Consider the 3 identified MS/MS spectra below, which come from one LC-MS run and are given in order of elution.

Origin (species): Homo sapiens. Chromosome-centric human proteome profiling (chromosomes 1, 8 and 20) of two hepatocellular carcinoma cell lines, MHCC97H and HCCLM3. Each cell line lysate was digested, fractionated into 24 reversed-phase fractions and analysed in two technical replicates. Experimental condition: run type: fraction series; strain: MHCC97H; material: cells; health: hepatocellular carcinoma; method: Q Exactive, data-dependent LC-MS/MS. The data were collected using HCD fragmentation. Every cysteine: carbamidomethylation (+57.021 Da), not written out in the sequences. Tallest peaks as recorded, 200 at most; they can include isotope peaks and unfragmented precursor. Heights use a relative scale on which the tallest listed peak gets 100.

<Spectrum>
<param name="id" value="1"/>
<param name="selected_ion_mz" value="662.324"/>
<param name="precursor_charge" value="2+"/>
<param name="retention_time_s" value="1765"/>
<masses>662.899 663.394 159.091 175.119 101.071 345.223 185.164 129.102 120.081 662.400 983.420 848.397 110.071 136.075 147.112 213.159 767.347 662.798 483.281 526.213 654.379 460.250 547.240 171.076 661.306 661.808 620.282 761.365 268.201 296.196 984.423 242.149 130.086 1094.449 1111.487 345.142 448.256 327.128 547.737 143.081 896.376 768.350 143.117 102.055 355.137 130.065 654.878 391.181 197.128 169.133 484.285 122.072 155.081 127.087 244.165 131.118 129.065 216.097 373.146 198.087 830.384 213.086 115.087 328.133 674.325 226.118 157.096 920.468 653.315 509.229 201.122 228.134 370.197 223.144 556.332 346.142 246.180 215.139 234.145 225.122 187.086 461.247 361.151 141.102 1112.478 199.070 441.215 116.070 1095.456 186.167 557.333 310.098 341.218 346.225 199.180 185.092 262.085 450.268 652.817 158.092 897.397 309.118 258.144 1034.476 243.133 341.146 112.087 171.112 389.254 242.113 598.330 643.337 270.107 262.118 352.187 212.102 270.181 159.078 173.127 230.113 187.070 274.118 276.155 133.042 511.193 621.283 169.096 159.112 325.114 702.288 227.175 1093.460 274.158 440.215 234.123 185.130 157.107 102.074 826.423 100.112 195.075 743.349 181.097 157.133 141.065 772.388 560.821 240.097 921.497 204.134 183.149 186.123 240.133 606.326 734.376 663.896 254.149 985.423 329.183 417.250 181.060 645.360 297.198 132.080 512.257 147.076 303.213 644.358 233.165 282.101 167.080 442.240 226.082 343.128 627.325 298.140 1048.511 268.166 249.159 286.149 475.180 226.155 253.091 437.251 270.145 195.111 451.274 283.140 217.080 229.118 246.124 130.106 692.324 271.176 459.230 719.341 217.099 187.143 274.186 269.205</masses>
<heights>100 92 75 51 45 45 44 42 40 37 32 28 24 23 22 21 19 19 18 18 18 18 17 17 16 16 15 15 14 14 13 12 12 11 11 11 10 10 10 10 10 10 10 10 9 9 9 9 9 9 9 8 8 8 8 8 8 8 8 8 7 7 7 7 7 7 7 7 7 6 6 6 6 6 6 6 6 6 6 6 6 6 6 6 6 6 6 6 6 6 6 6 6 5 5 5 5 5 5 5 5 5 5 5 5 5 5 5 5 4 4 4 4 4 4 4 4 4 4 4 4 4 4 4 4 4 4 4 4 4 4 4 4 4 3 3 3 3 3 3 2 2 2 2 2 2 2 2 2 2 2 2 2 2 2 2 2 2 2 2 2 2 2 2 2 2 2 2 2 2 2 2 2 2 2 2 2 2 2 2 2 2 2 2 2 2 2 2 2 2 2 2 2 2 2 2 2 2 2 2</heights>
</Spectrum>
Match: VLQSEFCN[Deamidated]AVR
Match probability: 99%
PTMs: deamidation on N8; Elemental formula: C56H90N16O19S; Monoisotopic mass: 1322.6289 Da; Intensity explained: 28%; Order not fixed by the main ion series: V1-L2, S4-E5
Fragment annotation: y1 175.119; y2 274.186; y3 345.223; y4 460.250; y5 620.282; y6 767.347; y8 983.420; y9 1111.487; b2 213.159; b3 341.218; y1-18 157.107; y1-17 158.092; y4-18 442.240; y9-18 1093.460; y9-17 1094.449; y9-18^2 547.240; a2 185.164; precursor-18^2 653.315; internal QSE-18 327.128; internal LQS 329.183; internal QSE 345.142; Q immonium 101.071; E immonium 102.055; R-17 immonium 112.087; F immonium 120.081; C(cam) immonium 133.042; Q immonium M+1 102.074; a2 M+1 186.167; y3 M+1 346.225; y9-18^2 M+1 547.737; y5 M+1 621.283; y6 M+1 768.350; y8 M+1 984.423; y8 M+2 985.423; y9-17 M+1 1095.456

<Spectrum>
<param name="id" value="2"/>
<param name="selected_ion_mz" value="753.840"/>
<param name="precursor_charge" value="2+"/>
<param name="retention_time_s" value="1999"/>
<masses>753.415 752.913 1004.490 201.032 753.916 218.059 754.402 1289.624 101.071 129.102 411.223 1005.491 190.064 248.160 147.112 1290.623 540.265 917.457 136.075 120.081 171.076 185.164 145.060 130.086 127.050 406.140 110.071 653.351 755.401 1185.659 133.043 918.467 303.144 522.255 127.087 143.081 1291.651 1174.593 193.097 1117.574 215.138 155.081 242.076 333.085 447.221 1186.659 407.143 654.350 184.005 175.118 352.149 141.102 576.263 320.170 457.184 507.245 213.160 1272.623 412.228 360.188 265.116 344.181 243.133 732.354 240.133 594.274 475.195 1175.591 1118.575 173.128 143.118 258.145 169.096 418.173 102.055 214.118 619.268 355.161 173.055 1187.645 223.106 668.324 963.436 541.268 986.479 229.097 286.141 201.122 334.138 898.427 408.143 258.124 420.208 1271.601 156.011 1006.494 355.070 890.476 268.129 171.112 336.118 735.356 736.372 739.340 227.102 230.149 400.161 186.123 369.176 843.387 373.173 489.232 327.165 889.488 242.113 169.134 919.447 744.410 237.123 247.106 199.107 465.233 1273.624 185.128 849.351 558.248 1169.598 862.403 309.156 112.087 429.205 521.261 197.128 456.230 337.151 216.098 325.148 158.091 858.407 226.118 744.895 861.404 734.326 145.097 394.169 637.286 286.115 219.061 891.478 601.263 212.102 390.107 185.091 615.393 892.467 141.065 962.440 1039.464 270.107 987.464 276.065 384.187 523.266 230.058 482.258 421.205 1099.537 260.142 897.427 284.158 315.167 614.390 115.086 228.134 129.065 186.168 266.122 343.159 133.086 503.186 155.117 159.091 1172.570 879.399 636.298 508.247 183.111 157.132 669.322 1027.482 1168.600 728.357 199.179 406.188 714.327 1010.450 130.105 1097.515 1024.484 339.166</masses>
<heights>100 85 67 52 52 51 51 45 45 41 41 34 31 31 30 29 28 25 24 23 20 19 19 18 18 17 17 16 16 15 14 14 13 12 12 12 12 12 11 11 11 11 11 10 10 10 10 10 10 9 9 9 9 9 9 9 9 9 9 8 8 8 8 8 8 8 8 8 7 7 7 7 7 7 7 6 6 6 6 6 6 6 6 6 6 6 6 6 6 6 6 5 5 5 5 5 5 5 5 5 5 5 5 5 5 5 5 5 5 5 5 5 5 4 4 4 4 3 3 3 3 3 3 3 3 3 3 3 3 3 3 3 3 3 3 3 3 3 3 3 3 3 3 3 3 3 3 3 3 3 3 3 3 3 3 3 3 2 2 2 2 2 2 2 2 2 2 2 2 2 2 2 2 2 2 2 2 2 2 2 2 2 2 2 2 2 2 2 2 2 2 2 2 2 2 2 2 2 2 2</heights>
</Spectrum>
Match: GCN[Deamidated]GLSYTLEYTK
Match probability: 99%
PTMs: deamidation on N3; Elemental formula: C65H99N15O24S; Monoisotopic mass: 1505.6708 Da; Intensity explained: 38%; Order not fixed by the main ion series: G1-C2, Y7-T8
Fragment annotation: y1 147.112; y2 248.160; y3 411.223; y4 540.265; y5 653.351; y7 917.457; y8 1004.490; y9 1117.574; y10 1174.593; y11 1289.624; b2 218.059; b3 333.085; b4 390.107; b5 503.186; y1-18 129.102; y1-17 130.086; y2-18 230.149; y4-18 522.255; y8-18 986.479; y8-17 987.464; y11-18 1271.601; a2 190.064; a5 475.195; internal GLS-18 240.133; internal GLS 258.145; internal N[Deamidated]GL 286.141; internal SYT-18 334.138; internal TLE 344.181; internal SYT 352.149; internal N[Deamidated]GLS 373.173; internal GLSY 421.205; internal LSYT 465.233; internal YTLE 507.245; E immonium 102.055; C(cam) immonium 133.043; Y immonium 136.075; y1-18 M+1 130.105; b2 M+1 219.061; y3 M+1 412.228; internal YTLE M+1 508.247; y4 M+1 541.268; y5 M+1 654.350; y7 M+1 918.467; y8 M+1 1005.491; y8 M+2 1006.494; y9 M+1 1118.575; y10 M+1 1175.591; y11 M+1 1290.623

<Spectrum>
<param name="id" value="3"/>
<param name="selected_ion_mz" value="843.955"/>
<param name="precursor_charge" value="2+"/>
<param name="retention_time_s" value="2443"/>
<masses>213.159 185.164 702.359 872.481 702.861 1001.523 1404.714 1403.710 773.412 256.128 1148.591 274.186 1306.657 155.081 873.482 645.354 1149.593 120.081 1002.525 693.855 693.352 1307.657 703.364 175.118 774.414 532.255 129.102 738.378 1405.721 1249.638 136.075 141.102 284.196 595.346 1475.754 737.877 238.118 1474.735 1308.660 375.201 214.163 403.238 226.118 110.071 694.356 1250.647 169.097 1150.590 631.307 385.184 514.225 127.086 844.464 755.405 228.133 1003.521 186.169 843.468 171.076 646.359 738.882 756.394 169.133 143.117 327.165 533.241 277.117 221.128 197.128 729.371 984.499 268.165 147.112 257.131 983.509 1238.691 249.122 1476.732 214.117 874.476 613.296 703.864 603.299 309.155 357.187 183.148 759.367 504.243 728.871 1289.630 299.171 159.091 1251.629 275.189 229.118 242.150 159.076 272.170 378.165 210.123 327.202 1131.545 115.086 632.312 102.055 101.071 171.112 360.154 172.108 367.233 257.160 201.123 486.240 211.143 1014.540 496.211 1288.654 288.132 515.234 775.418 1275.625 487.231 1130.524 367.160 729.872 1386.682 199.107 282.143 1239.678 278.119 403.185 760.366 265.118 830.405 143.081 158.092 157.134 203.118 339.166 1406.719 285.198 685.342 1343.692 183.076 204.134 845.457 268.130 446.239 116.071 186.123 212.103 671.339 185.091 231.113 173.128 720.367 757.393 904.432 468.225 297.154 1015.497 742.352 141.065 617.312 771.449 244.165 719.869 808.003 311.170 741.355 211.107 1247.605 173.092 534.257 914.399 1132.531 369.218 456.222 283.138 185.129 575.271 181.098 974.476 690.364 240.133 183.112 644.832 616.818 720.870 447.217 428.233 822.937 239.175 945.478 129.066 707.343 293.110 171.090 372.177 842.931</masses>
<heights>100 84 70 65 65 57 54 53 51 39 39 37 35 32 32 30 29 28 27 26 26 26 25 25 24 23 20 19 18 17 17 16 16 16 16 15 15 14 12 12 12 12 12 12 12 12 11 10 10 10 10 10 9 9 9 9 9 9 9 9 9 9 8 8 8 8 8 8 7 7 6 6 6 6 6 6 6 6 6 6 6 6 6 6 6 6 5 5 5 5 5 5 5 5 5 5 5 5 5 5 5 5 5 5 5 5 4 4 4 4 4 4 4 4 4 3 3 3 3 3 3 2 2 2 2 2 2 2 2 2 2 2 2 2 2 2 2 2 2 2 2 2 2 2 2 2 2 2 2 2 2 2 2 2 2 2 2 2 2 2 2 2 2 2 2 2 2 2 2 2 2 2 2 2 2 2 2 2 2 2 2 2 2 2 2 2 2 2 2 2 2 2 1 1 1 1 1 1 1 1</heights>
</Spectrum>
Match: IVAPGTFEVQIEEVR
Match probability: 99%
PTMs: none; Elemental formula: C76H123N19O24; Monoisotopic mass: 1685.8988 Da; Intensity explained: 76%; Order not fixed by the main ion series: I1-V2, I11-E13
Fragment annotation: y1 175.118; y2 274.186; y5 645.354; y6 773.412; y7 872.481; y8 1001.523; y9 1148.591; y10 1249.638; y11 1306.657; y12 1403.710; y12^2 702.359; y13^2 737.877; b2 213.159; b3 284.196; y1-17 158.092; y2-17 257.160; y6-18 755.405; y7-17^2 428.233; y8-18 983.509; y8-17 984.499; y11-18 1288.654; y11-17 1289.630; y11-18^2 644.832; y12-17 1386.682; y12-18^2 693.352; y13-18^2 728.871; y13-17^2 729.371; a2 185.164; internal PG-28 127.086; internal GT-18 141.065; internal AP-28 141.102; internal VA-28 143.117; internal PG 155.081; internal GT 159.076; internal AP 169.097; internal VA 171.112; internal EV-28 201.123; internal EV-18 211.107; internal TF-28 221.128; internal APG 226.118; internal VQ 228.133; internal EV 229.118; internal TF-18 231.113; internal PGT-18 238.118; internal QI 242.150; internal TF 249.122; internal PGT 256.128; internal VAP 268.165; internal FE 277.117; internal APGT 327.165; internal TFE-18 360.154; internal IEE 372.177; internal TFE 378.165; internal FEVQ 504.243; internal PGTFEV 631.307; Q immonium 101.071; E immonium 102.055; F immonium 120.081; a2 M+1 186.169; b2 M+1 214.163; internal PGT M+1 257.131; y2 M+1 275.189; internal FE M+1 278.119; b3 M+1 285.198; internal PGTFEV M+1 632.312; y5 M+1 646.359; y12-18^2 M+1 693.855; y12-18^2 M+2 694.356; y12^2 M+1 702.861; y12^2 M+2 703.364; y12^2 M+3 703.864; y13-17^2 M+1 729.872; y13^2 M+1 738.378; y13^2 M+2 738.882; y6 M+1 774.414; y6 M+2 775.418; y7 M+1 873.482; y8 M+1 1002.525; y8 M+2 1003.521; y9 M+1 1149.593; y9 M+2 1150.590; y10 M+1 1250.647; y11 M+1 1307.657; y11 M+2 1308.660; y12 M+1 1404.714; y12 M+2 1405.721; y12 M+3 1406.719